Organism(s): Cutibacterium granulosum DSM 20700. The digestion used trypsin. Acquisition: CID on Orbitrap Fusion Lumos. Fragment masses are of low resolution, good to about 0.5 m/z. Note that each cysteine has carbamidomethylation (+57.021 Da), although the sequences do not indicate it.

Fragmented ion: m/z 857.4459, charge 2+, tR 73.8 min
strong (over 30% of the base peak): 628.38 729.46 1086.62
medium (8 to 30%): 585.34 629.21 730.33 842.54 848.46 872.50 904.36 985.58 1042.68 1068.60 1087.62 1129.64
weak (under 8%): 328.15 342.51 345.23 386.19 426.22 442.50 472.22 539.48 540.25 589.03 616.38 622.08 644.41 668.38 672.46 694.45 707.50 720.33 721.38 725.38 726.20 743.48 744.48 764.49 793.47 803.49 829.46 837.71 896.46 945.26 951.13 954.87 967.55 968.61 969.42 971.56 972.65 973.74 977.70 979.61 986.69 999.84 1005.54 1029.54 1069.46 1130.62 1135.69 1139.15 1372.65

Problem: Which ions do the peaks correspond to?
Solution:
- 345.23: y3
- 585.34: b5
- 628.38: y6
- 629.21: y6 13C
- 644.41: a6
- 672.46: b6
- 725.38: b7-H2O
- 729.46: y7
- 730.33: y7 13C
- 743.48: b7
- 842.54: y8
- 848.46: precursor-H2O^2
- 872.50: b8
- 967.55: b9-H2O
- 968.61: b9-H2O 13C
- 971.56: y9
- 972.65: y9 13C
- 985.58: b9
- 986.69: b9 13C
- 1042.68: y10
- 1068.60: b10-H2O
- 1069.46: b10-H2O 13C
- 1086.62: b10
- 1087.62: b10 13C
- 1129.64: y11
- 1130.62: y11 13C
- 1372.65: y13

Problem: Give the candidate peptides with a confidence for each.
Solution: DLLGWSAELTPADGIR (secure)

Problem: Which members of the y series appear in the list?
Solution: y3, y6, y7, y8, y9, y10, y11 and y13.

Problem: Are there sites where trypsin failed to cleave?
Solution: No, none.

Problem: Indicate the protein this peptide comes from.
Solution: UDP-glucose 4-epimerase (H641_03365, U1F035), residues 299 to 314.